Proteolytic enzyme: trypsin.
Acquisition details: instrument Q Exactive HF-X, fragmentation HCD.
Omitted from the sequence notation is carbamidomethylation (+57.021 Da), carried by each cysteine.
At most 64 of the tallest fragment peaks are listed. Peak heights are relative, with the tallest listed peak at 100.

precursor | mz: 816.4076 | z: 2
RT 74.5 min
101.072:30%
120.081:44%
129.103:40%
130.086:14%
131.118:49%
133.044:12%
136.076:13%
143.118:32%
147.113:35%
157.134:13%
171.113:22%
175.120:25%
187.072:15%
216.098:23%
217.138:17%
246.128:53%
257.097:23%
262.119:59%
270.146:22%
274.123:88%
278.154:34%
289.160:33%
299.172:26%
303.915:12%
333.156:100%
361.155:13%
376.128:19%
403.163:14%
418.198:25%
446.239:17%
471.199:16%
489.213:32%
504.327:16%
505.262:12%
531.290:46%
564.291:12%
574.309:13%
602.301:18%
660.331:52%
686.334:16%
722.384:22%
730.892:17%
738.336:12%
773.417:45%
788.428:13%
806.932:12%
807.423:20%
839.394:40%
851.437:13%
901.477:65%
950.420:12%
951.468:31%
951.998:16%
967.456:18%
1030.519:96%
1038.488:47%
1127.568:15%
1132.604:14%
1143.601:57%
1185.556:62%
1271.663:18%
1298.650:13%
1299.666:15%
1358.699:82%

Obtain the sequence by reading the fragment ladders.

Converting the precursor at m/z 816.4076 (2+) to neutral mass gives 1630.801 Da.

The y-ion series, read from the C-terminus, with a start of 19.018 (water plus a proton):
y1 175.120: +156.102 = R
y2 289.160: +114.040 = N
y4 531.290: +242.130 = maybe E + L/I, or K + N; order not shown
y5 660.331: +129.041 = E
y6 773.417: +113.086 = L/I
y7 901.477: +128.060 = Q
y8 1030.519: +129.042 = E
y9 1143.601: +113.082 = L/I
y10 1271.663: +128.062 = Q
y11 1358.699: +87.036 = S
Going from the last y ion to the whole peptide (MH+): 273.11 = maybe C(+57.02) + L/I, or S + W; order not shown

The b series is read from the N-terminus and starts from a proton (1.007):
b2 274.123: +273.116 = maybe C(+57.02) + L/I, or S + W; order not shown
b3 361.155: +87.032 = S
b4 489.213: +128.058 = Q
b5 602.301: +113.088 = L/I

Putting the steps together: <273.116>SQLEQLE<242.130>NR. This is not a full sequence. Mass does not tell L from I, so L stands for either.

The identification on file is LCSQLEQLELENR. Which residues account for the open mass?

Gap 273.116 -> LC(+57.02) (273.115)
Gap 242.130 -> LE (242.127)
Calculated mass 1630.798 Da; observed 1630.801 Da.

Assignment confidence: very high, 99%
Interpreted peaks: immonium Q = 101.072 | immonium C(cam) = 133.044 | y1 = 175.120 | internal SQ = 216.098 | a2 = 246.128 | b2 = 274.123 | y2 = 289.160 | a3 = 333.156 | b3 = 361.155 | internal CSQ = 376.128 | b4-H2O = 471.199 | b4 = 489.213 | y4 = 531.290 | b5 = 602.301 | y5 = 660.331 | y6 = 773.417 | y7 = 901.477 | y8 = 1030.519 | y9 = 1143.601 | y10 = 1271.663 | y11 = 1358.699